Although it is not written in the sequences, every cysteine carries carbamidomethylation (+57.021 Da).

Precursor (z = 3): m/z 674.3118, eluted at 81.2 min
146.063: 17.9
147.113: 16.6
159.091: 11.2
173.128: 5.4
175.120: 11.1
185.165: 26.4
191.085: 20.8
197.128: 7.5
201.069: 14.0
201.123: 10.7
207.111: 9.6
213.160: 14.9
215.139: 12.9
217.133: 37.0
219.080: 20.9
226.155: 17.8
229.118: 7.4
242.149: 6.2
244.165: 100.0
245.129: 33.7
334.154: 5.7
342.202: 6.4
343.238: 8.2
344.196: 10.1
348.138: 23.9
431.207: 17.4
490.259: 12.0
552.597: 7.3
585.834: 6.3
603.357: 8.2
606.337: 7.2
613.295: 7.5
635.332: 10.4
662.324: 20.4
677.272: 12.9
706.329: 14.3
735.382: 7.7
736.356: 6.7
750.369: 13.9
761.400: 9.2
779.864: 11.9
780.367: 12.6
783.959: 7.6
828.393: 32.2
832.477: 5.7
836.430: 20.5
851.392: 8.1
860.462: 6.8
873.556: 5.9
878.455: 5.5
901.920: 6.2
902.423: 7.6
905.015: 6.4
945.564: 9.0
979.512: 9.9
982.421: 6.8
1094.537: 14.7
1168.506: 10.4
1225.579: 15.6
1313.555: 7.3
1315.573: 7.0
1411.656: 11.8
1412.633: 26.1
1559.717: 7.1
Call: MSFPFWMDTKDYEVPK
Chance of being right: 99%
Modified residues: none
Elemental formula: C95H133N19O26S2
Calculated mass: 2019.9111 Da
Mass error: +1.2 ppm
Share of listed intensity explained: 64%
Backbone bonds with an ion: 13 of 15
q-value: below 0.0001
Source protein: Uncharacterized protein (A0A7M7IX93)
Organism: Nasonia vitripennis
Precursor neutral mass: 2019.914 Da
Peak assignments: 147.113 -> y1; 244.165 -> y2; 343.238 -> y3; 635.332 -> y5; 750.369 -> y6; 878.455 -> y7; 979.512 -> y8; 490.259 -> y8 2+; 1094.537 -> y9; 1225.579 -> y10; 613.295 -> y10 2+; 1411.656 -> y11; 706.329 -> y11 2+; 779.864 -> y12 2+; 828.393 -> y13 2+; 552.597 -> y13 3+; 901.920 -> y14 2+; 219.080 -> b2; 226.155 -> y2-H2O; 860.462 -> y7-H2O; 201.069 -> b2-H2O; 348.138 -> b3-H2O; 191.085 -> a2; 197.128 -> internal VP; 201.123 -> internal EV-CO; 217.133 -> internal FP-CO; 229.118 -> internal EV; 245.129 -> internal FP; 334.154 -> internal FW; 431.207 -> internal PFW; 677.272 -> internal PFWMD; 159.091 -> immonium W; 780.367 -> y12 2+ isotope; 902.423 -> y14 2+ isotope

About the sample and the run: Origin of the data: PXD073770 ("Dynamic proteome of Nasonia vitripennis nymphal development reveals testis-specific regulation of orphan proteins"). Sample from Nasonia vitripennis. Protein digestion was performed with trypsin. The mass spectrometer used for acquisition was Q Exactive HF.